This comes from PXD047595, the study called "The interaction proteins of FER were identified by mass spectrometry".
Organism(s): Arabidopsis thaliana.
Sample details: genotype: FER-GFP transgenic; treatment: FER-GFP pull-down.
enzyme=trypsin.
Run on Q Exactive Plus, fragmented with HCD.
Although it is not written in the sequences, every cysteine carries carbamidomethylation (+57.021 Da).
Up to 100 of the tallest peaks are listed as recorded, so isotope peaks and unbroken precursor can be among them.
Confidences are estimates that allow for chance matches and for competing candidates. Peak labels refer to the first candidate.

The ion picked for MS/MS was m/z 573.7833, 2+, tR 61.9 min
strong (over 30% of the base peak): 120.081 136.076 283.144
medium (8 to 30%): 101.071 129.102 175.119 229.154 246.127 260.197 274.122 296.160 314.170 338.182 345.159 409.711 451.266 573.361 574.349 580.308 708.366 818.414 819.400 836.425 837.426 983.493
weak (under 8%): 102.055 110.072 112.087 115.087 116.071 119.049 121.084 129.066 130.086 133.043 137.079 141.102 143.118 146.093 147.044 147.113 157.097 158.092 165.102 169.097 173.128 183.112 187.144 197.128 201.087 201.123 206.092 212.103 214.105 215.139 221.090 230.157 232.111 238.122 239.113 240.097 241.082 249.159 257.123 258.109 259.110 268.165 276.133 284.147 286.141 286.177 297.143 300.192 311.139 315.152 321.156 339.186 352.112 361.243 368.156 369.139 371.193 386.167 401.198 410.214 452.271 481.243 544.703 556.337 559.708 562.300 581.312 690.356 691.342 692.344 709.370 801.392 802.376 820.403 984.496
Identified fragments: imm(Y) (136.076); imm(F) (120.081); a2 (283.144); y6 (836.425); y5 (708.366); y1 (175.119); y6-NH3 (819.400); y2 (338.182); y4 (580.308); imm(Q) (101.071); y3 (451.266); y6 isotope (837.426); y6-H2O++ (409.711); y6-H2O (818.414); y7 (983.493); QE-H2O internal (240.097); y2-NH3 (321.156); y5 isotope (709.370); imm(Y) isotope (137.079); y5-NH3 (691.342); b2 (311.139); y6-NH3 isotope (820.403); y7 isotope (984.496); FQ internal (276.133); y6-H2O++ isotope (410.214); a2 isotope (284.147); imm(E) (102.055); imm(F) isotope (121.084); y1-NH3 (158.092); y5-H2O (690.356); y4 isotope (581.312); QQE internal (386.167); QE internal (258.109); y3 isotope (452.271); y4-H2O (562.300); QQ internal (257.123); QQE-H2O internal (368.156); QEI internal (371.193); imm(R-NH3) (112.087); y2 isotope (339.186); y5-NH3 isotope (692.344)
Interpretation: YFQQEIYR (0.99)
Modifications: none | Elemental formula: C54H75N13O15 | Explained intensity: 65% | Cleavages seen: 7 of 7 | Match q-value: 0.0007 | Taxon: Arabidopsis thaliana | Measured neutral mass: 1145.552 Da | Peptide ends: one end was not made by the enzyme